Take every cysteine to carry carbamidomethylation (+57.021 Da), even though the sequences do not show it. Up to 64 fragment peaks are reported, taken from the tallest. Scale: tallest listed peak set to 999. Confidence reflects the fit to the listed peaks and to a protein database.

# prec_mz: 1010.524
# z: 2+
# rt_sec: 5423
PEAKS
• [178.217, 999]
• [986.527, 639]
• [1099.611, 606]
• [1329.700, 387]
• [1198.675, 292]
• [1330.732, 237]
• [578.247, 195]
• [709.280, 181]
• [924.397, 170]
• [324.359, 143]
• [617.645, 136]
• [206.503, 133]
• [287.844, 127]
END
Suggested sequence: IDFSDIMVLGDINTK(gg)PK, 70%; IDFSDIMVLGDINTKPK(gg), 15%
From protein: Solute carrier family 12 member 2 (SLC12A2, P55011)
Species: Homo sapiens
Observed mass: 2019.033 Da
Peaks accounted for (first sequence): 578.247 = b5+; 986.527 = y8+; 1099.611 = y9+; 1198.675 = y10+

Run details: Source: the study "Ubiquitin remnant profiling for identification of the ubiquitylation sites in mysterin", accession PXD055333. Sample: Homo sapiens. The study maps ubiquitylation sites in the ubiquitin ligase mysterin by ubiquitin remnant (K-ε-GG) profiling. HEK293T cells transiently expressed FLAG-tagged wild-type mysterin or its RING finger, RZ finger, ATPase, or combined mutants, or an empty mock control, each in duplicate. The sample: strain: HEK293T; material: cells; genotype: mysterin ATPase mutant (K2426A/K2775A) overexpression; extract: K-ε-GG ubiquitin remnant peptide enrichment. Enzyme used for proteolysis: trypsin. Measured on Orbitrap Fusion Lumos (HCD).